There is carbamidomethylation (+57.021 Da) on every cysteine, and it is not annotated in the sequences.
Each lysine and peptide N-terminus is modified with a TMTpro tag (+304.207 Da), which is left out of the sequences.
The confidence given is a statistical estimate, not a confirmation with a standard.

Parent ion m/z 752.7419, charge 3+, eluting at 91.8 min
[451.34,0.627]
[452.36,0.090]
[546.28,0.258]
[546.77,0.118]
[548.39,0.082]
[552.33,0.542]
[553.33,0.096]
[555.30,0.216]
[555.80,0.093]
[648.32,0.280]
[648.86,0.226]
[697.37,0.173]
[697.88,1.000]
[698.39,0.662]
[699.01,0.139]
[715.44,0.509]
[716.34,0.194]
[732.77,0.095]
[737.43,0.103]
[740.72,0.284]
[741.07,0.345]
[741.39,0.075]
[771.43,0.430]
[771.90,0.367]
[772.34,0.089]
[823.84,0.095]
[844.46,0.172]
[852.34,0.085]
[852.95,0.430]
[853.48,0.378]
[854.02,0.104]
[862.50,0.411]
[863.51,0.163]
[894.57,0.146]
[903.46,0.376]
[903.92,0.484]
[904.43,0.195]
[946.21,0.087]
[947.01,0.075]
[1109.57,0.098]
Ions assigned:
  451.34 y1 +K
  552.33 y2 +T
  715.44 y3 +Y
  862.50 y4 +F
  1109.57 b7
  555.30 b7++
  648.32 b9++ +GE
  697.88 b10++ +V
  771.43 b11++ +F
  852.95 b12++ +Y
  903.92 b13++ +T
  697.37 y3-H2O
  894.57 b13-H2O++
  546.28 b7-H2O++ or y6++
  452.36 y1 isotope
  553.33 y2 isotope
  716.34 y3 isotope
  863.51 y4 isotope
Peptide call: NQFSQTVGEVFYTK
Certainty: very likely, 90%
Modifications: only the fixed ones
Molecular formula: C91[13C]14H160N20[15N]4O30
Calculated monoisotopic mass: 2255.2083 Da
Precursor error: -2.0 ppm
Matched intensity: 59%
Observed mass: 2255.204 Da
Residues the ladder does not order: N1-V7, G8-E9

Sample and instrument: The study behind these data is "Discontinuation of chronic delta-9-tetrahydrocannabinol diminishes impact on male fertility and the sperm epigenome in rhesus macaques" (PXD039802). Organism: Macaca mulatta. Recorded for this sample: run type: fraction series; material: seminal fluid; mixed conditions: pre-THC, moderate THC, heavy THC and post-discontinuation samples plus pooled reference. The proteins underwent trypsin digestion. Tandem mass spectra were obtained on Orbitrap Fusion. Expect fragment mass errors of up to 0.5 m/z.